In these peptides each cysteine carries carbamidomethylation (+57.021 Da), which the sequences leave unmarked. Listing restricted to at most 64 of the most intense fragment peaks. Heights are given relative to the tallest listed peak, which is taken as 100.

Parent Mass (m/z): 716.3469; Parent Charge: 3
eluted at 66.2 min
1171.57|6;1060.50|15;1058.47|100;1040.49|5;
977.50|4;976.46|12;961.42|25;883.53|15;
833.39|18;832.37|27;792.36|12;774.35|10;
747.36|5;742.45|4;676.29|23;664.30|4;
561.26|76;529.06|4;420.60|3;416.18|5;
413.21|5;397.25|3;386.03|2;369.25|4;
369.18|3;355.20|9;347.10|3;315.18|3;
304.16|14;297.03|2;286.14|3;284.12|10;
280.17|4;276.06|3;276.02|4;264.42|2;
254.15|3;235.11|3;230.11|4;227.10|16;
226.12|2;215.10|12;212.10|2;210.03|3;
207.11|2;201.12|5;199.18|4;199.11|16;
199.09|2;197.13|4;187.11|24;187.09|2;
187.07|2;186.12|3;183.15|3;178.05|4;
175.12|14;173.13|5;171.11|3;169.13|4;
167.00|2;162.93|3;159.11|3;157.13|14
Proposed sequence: AIGKDDFTQIPEGVN[Deamidated]GAEER
P(correct): 90%
PTMs: deamidation on N15
Mass error: +0.5 ppm
Share of listed intensity explained: 63%
Bonds covered: 8 of 19
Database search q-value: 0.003
Observed mass: 2146.019 Da
Residues whose order the peaks leave open: A1-F7, T8-Q9, E12-V14, G16-E18
Interpreted peaks: 157.13 is a2, 171.11 is IG internal, 175.12 is y1, 186.12 is GK internal, 187.07 is EG internal, 187.11 is VN[Deamidated]-CO internal, 199.11 is PE-CO internal, 212.10 is TQ-H2O internal, 215.10 is VN[Deamidated] internal, 227.10 is PE internal, 230.11 is TQ internal, 284.12 is PEG internal, 286.14 is EGV internal, 304.16 is y2, 416.18 is y3-NH3, 561.26 is y5, 676.29 is y6, 747.36 is b7, 961.42 is y9, 976.46 is b9, 1058.47 is y10

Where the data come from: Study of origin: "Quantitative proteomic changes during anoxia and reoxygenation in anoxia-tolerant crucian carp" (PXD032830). Recorded for this sample: organism: Carassius carassius. The enzyme used for digestion was trypsin. The experiment used Q Exactive as its mass spectrometer.